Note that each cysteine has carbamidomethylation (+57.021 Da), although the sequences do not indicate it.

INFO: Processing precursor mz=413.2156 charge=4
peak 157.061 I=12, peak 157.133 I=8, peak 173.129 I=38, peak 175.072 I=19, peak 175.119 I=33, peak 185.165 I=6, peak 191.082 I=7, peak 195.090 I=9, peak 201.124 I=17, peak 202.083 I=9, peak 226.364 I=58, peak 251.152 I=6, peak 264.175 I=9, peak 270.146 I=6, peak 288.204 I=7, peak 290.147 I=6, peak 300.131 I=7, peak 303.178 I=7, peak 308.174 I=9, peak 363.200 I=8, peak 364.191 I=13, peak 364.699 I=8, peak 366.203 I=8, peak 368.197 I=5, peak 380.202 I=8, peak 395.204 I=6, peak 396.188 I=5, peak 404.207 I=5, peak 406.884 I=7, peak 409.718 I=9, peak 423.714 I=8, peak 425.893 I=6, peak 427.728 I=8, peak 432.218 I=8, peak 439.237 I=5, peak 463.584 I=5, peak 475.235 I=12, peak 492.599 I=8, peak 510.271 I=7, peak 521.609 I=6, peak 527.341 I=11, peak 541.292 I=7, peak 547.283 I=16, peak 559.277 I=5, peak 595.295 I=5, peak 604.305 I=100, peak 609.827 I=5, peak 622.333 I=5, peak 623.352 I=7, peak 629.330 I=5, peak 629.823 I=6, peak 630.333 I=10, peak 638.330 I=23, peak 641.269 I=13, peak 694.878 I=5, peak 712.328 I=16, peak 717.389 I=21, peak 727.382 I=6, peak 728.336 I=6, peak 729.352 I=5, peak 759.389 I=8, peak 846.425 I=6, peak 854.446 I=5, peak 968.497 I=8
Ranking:
#1 SSSLGHLNHLGGSLDR [0.99]
Formula: C68H112N24O24
Calculated mass: 1648.8281 Da
Mass error: +3.1 ppm
Cleavages seen: 13 of 15
Neutral mass: 1648.833 Da
Specificity: one end was not made by the enzyme
Order not fixed by the main ion series: G12-L14
Ions assigned: 175.119 = y(1), 290.147 = y(2), 547.283 = y(5), 604.305 = y(6), 717.389 = y(7), 854.446 = y(8), 427.728 = y(8)++, 968.497 = y(9), 541.292 = y(10)++, 609.827 = y(11)++, 406.884 = y(11)+++, 638.330 = y(12)++, 425.893 = y(12)+++, 694.878 = y(13)++, 463.584 = y(13)+++, 492.599 = y(14)+++, 521.609 = y(15)+++, 175.072 = b(2), 629.330 = y(12)-H2O++, 629.823 = y(12)-NH3++, 157.061 = b(2)-H2O, 729.352 = b(15)-H2O++, 173.129 = int(SL-CO), 195.090 = int(GH), 201.124 = int(SL), 202.083 = int(GGS), 251.152 = int(HL), 308.174 = int(LGH), 395.204 = int(SLGH)

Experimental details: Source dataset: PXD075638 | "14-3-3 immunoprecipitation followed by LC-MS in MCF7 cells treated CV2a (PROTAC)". This one is from Homo sapiens. Experimental condition: strain: MCF7; material: cells; extract: pan-14-3-3 immunoprecipitation. Digestion protease: trypsin. Spectra were recorded on Orbitrap Exploris 480 using HCD fragmentation.